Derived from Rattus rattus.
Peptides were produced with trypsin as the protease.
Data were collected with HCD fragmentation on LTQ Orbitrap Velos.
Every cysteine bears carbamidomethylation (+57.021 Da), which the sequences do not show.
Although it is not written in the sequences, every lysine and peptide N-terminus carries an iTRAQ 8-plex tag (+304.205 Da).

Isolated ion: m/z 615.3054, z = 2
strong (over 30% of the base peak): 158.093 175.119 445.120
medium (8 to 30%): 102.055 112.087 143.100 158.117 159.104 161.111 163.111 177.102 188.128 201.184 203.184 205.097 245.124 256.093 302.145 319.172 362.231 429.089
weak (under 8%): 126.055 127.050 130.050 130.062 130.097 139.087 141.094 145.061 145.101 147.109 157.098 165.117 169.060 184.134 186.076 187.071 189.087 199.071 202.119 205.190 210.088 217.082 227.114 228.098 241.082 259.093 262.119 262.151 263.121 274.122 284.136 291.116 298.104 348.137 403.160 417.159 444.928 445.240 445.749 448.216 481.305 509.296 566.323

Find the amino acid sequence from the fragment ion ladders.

The precursor m/z of 615.3054 at charge 2+ translates to a neutral mass of 1228.596 Da.

Starting from water plus a proton (19.018), the y series reads from the C-terminus:
y1 175.119: +156.101 = R
y2 262.151: +87.032 = S
y3 319.172: +57.021 = G
y4 448.216: +129.044 = E
From the final y ion to the whole peptide (MH+): 781.39 = a stretch that the mass alone does not identify

b ladder, starting at 1.007 for a proton, read from the N-terminus:
b1 362.231: +361.224 = G with the terminal +304.21
b2 509.296: +147.065 = F
b3 566.323: +57.027 = G

Given the precursor mass, the b ion at 566.323 and the y ion at 448.216 break bonds that are 216.07 apart: a gap that fits D + T, or E + S (order open)

That gives GFG[216.07]EGSR; these steps do not settle the rest.

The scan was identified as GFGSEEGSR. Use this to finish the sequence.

The gap of 216.07 is SE, calculated 216.075.
Peptide mass: 1228.599 Da (calculated).

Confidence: secure
Fragment assignments: {"y1": 175.119, "y2": 262.151, "y3": 319.172, "y4": 448.216, "b1": 362.231, "b2": 509.296, "b3": 566.323, "y1-NH3": 158.093, "y2-NH3": 245.124, "y3-NH3": 302.145, "a2": 481.305, "immonium E": 102.055, "immonium R-NH3": 112.087}